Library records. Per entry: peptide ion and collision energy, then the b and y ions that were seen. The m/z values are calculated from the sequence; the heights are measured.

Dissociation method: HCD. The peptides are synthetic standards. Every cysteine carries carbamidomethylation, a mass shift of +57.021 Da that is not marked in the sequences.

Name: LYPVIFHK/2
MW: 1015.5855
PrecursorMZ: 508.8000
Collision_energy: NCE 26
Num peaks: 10
147.113 3 y1
277.155 18 b2
284.172 3 y2
370.726 100 y6++
431.240 4 y3
452.258 6 y7++
544.324 9 y4
643.393 5 y5
740.445 84 y6
903.509 2 y7

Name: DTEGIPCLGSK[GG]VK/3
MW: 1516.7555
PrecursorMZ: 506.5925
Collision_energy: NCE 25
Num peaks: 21
147.113 2 y1
217.082 11 b2
246.181 2 y2
316.690 2 y5++
346.124 1 b3
373.232 2 y6++
403.146 7 b4
453.247 1 y7++
488.319 2 y3
501.774 100 y8++
516.230 10 b5
558.316 4 y9++
575.351 6 y4
586.826 3 y10++
613.283 1 b6
632.373 31 y5
651.348 7 y11++
745.457 12 y6
773.313 4 b7
905.487 4 y7
1002.540 12 y8

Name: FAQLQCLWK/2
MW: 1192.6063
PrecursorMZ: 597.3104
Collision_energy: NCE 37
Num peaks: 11
147.113 60 y1
219.113 61 b2
333.192 100 y2
347.171 40 b3
446.276 27 y3
460.255 3 b4
606.307 69 y4
734.365 43 y5
847.449 64 y6
975.508 19 y7
1046.545 21 y8

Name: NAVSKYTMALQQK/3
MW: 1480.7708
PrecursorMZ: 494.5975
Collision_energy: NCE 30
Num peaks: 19
147.113 15 y1
258.661 4 y4++
275.171 23 y2
294.179 3 y5++
359.699 4 y6++
403.230 22 y3
410.223 4 y7++
500.283 3 b5
516.314 51 y4
587.351 100 y5
599.318 7 y10++
663.346 4 b6
684.371 6 y12++
718.392 54 y6
764.394 13 b7
819.439 42 y7
895.434 5 b8
966.471 6 b9
982.503 64 y8

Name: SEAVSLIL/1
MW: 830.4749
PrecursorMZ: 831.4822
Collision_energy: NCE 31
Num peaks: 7
217.082 29 b2
245.186 20 y2
288.119 100 b3
387.187 24 b4
474.219 18 b5
587.304 26 b6
700.388 5 b7

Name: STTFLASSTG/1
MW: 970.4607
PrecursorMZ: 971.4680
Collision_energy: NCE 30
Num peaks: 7
189.087 22 b2
290.135 57 b3
437.203 100 b4
535.272 18 y6
550.287 80 b5
621.324 51 b6
708.356 14 b7

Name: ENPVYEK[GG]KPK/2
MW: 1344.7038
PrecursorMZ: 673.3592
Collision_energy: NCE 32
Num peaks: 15
147.113 3 y1
244.093 23 b2
244.166 20 y2
341.146 7 b3
372.261 8 y3
440.214 5 b4
453.756 7 y6++
503.290 4 y7++
551.816 100 y8++
608.838 6 y9++
614.398 14 y4
743.441 22 y5
906.504 72 y6
1005.573 15 y7
1102.625 34 y8

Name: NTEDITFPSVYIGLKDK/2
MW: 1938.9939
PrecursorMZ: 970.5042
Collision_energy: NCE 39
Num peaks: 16
147.113 10 y1
216.098 100 b2
262.140 35 y2
345.140 10 b3
390.235 38 y3
460.167 57 b4
503.319 14 y4
560.340 80 y5
673.424 29 y6
674.299 4 b6
836.488 34 y7
935.556 6 y8
1022.588 7 y9
1119.641 59 y10
1266.709 13 y11
1367.757 13 y12

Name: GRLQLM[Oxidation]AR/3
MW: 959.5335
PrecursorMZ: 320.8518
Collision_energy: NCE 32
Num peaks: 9
175.119 77 y1
197.099 93 y3++
214.130 85 b2
246.156 100 y2
327.214 43 b3
393.191 45 y3
452.263 11 y7++
455.272 77 b4
506.276 10 y4

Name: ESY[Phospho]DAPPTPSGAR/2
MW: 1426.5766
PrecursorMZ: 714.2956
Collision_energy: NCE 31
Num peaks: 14
175.119 2 y1
217.082 2 b2
343.185 3 y7++
391.711 35 y8++
460.112 1 b3
487.262 22 y5
575.138 3 b4
588.310 3 y6
646.176 4 b5
685.363 22 y7
782.416 100 y8
853.453 10 y9
968.480 5 y10
1211.509 2 y11

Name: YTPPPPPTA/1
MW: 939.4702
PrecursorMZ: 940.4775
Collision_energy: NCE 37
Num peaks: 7
191.103 4 y2
288.155 25 y3
385.208 100 y4
459.224 2 b4
482.261 67 y5
579.314 39 y6
676.366 11 y7

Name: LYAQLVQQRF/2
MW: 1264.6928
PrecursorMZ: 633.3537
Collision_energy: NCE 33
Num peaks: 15
166.086 7 y1
277.155 49 b2
322.187 9 y2
348.192 13 b3
450.246 19 y3
459.761 2 y7++
476.250 13 b4
495.280 1 y8++
578.305 56 y4
589.334 3 b5
677.373 80 y5
790.457 69 y6
918.516 45 y7
989.553 100 y8
1152.616 10 y9

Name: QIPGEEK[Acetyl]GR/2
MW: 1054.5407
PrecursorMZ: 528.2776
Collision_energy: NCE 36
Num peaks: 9
175.119 5 y1
232.140 2 y2
242.150 6 b2
402.246 8 y3
407.706 36 y7++
531.289 9 y4
660.331 7 y5
717.353 31 y6
814.405 100 y7